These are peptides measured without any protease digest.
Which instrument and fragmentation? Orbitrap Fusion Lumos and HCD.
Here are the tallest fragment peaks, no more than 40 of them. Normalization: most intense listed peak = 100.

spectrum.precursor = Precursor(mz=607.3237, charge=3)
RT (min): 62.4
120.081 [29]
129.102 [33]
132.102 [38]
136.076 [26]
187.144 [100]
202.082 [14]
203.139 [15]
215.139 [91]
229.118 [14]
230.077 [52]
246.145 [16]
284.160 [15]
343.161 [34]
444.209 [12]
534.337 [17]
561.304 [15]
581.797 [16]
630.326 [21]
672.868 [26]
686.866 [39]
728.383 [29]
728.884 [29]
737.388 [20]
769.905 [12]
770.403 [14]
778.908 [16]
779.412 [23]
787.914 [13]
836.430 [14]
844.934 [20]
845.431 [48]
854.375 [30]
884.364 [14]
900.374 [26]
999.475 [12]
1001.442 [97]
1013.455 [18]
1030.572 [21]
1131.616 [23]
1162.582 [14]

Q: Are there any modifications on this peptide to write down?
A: No, none.

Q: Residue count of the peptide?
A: It has 16 residues.

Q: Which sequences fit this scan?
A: NDITAKERFSPLTTNL
Confidence: near certain, 99%

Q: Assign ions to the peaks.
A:
y1	132.102
y2	246.145
b2	230.077
b3	343.161
b4	444.209
b10	1162.582
b10++	581.797
b11++	630.326
b12++	686.866
b13++	737.388
b14++	787.914
b15++	844.934
y2-NH3	229.118
y7-NH3	728.383
y9-H2O	1030.572
b14-H2O++	778.908
a2	202.082
int(IT-CO)	187.144
int(IT)	215.139
F immonium	120.081
b14-H2O++ M+1	779.412

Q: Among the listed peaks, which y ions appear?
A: y1 and y2.

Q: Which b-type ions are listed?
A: b2, b3, b4, b10, b11, b12, b13, b14 and b15.

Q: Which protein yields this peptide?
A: ATP synthase peripheral stalk subunit OSCP, mitochondrial (ATP5PO, P48047), residues 93 to 108.